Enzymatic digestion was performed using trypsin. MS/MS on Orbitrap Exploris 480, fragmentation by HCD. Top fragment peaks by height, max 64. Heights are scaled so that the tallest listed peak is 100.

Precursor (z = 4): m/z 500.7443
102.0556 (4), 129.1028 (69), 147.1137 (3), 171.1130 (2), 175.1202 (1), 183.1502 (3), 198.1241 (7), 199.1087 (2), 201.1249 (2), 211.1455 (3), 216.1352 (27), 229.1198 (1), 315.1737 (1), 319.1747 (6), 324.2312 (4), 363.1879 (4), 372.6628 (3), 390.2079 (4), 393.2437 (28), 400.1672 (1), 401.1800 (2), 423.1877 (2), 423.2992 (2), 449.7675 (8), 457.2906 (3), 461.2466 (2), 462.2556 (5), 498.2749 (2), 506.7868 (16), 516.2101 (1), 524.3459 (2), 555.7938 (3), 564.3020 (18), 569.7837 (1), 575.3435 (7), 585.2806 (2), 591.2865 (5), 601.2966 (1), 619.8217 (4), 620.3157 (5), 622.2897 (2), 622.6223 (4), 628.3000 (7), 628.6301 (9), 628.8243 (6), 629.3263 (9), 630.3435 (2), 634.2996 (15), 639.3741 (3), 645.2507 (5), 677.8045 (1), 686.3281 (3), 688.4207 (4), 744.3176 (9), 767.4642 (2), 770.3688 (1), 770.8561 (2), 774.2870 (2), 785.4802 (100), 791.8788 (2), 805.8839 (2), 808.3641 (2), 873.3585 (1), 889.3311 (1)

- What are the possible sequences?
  {"VERDEDEDNLRPAAASGR": 0.99}

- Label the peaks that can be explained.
  102.0556,Imm-E
175.1202,y_1+
201.1249,a_2+
229.1198,b_2+
315.1737,y_7++
319.1747,y_3+
372.6628,b_6++
390.2079,y_4+
401.1800,ERD internal
449.7675,y_9++
461.2466,y_5+
498.2749,y_10-NH3++
506.7868,y_10++
516.2101,RDED internal
555.7938,y_11-NH3++
564.3020,y_11++
591.2865,y_16+++
619.8217,y_12-H2O++
620.3157,y_12-NH3++
628.8243,y_12++
629.3263,y_12++ 13C
634.2996,y_17+++
677.8045,b_11-NH3++
686.3281,y_13++
744.3176,b_6+
770.3688,b_13++
805.8839,b_14++
808.3641,y_15++
873.3585,b_7+

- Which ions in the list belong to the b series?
  b2, b6, b7, b13 and b14.

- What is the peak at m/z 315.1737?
  Ion y_7++ is the peak at m/z 315.1737: the last 7 residues (PAAASGR), charge 2+.

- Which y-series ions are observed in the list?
  y1, y3, y4, y5, y7, y9, y10, y11, y12, y13, y15, y16 and y17.

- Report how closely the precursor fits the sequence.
  With a calculated m/z of 500.7412, the error comes to +6.3 ppm.